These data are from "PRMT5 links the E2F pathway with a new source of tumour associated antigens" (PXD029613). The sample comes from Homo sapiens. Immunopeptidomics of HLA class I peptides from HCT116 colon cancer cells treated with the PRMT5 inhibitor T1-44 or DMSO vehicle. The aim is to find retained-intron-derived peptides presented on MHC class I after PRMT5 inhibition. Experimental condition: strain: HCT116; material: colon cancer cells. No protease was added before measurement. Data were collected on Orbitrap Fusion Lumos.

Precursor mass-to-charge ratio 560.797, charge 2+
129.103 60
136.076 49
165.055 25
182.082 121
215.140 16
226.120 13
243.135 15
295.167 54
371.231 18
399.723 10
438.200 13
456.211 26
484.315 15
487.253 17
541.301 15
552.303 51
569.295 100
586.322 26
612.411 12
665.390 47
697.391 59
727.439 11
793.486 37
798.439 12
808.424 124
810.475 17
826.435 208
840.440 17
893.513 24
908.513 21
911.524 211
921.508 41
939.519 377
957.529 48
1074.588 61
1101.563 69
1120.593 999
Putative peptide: (-17.03)-QTDKLKELY
How sure: 0.99
Modified residues: cyclisation to pyroglutamate on the N-terminus
Elemental formula: C51H81N11O17
Calculated monoisotopic mass: 1119.5812 Da
Matched intensity: 86%
Backbone bonds with an ion: 7 of 8
Protein: Signal recognition particle subunit SRP72 (SRP72, O76094)
Position in protein: 107-115
Stretches of unproven order: Q1-T2
Labelled peaks: imm. Y at 136.076, y1 at 182.082, int(EL-CO) at 215.140, int(EL) at 243.135, y2 at 295.167, int(LKE) at 371.231, b4-H2O at 438.200, b4 at 456.211, int(LKEL) at 484.315, a5 at 541.301, y4 at 552.303, b5 at 569.295, y5 at 665.390, b6 at 697.391, y6 at 793.486, a7 at 798.439, b7-H2O at 808.424, b7 at 826.435, y7 at 908.513, a8 at 911.524, b8-H2O at 921.508, b8 at 939.519, p at 1120.593